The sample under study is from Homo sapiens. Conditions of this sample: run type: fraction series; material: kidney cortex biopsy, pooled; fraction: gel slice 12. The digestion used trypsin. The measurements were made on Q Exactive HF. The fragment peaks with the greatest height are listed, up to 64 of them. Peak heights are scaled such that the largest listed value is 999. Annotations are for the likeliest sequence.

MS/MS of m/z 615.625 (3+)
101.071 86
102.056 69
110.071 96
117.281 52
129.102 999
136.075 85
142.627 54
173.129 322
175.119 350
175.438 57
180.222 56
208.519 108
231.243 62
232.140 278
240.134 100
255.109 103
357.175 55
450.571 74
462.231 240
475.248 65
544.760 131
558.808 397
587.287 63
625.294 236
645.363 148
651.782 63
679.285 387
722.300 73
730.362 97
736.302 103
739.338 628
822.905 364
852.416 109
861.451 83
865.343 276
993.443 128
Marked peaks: y6 (739.338), b5 (679.285), y1 (175.119), y2 (232.140), b7 (865.343), y4 (462.231), y5 (625.294), b9-H2O++ (544.760), b8 (993.443), y7 (852.416), b6 (736.302), Imm-Y (136.075), y6-NH3 (722.300), a1 (102.056)
Best hit: ERMFN[Deamidated]GEKINYTEGR
Certainty: 0.95
Also possible: none
Mods: deamidation on N5 | Molecular formula: C78H121N23O27S | Calculated monoisotopic mass: 1843.8523 Da | Share of listed intensity explained: 47% | Backbone bonds with an ion: 9 of 14 | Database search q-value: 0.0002 | Protein: Glucose-6-phosphate isomerase (GPI, P06744) | Residues: 82-96 | Species: Homo sapiens | Measured neutral mass: 1843.853 Da | Residues whose order the peaks leave open: E1-N5, T12-E13